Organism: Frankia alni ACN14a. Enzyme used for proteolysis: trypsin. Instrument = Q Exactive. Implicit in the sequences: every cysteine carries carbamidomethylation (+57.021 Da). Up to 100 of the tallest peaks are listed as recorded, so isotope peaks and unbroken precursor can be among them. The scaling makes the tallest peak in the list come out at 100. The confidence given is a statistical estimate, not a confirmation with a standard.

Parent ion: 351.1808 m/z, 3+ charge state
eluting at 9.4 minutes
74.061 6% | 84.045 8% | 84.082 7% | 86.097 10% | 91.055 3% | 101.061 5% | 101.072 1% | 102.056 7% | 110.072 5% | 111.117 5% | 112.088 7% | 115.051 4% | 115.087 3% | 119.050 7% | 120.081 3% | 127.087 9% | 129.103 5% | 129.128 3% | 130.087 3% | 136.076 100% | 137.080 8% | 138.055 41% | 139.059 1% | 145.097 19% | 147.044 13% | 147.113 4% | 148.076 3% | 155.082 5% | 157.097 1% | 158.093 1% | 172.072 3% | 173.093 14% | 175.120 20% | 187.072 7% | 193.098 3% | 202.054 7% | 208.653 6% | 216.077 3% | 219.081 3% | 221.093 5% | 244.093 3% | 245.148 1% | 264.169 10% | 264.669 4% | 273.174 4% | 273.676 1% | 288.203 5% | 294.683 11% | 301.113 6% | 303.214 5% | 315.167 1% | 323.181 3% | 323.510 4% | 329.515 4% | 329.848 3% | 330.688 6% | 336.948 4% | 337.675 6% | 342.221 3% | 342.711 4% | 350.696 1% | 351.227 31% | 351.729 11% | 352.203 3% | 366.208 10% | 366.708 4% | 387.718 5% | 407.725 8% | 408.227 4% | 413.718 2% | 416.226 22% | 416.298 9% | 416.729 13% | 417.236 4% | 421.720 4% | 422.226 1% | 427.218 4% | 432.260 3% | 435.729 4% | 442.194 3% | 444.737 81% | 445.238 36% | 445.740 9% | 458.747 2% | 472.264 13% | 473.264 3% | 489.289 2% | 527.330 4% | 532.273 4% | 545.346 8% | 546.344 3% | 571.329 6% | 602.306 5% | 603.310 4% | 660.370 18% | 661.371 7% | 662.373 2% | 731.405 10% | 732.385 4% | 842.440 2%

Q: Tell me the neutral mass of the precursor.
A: First m/z − 1.00728, then × 3: 1050.521 Da.

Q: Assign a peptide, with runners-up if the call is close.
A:
#1 YGGGEVGTRR (confident)

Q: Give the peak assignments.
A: immonium T 74.061, immonium E-H2O 84.045, immonium E 102.056, immonium R-NH3 112.088, immonium Y 136.076, immonium Y isotope 137.080, y1-NH3 158.093, int. GGG 172.072, y1 175.120, a2 193.098, b2 221.093, int. GGE 244.093, y4^2 245.148, y5^2 294.683, int. GGGE 301.113, y7^2 387.718, y8^2 416.226, y8^2 isotope 416.729, y9-H2O^2 435.729, y9^2 444.737, y9^2 isotope 445.238, y9^2 2nd isotope 445.740, y4-NH3 472.264, y4-NH3 isotope 473.264, y4 489.289, y5-NH3 571.329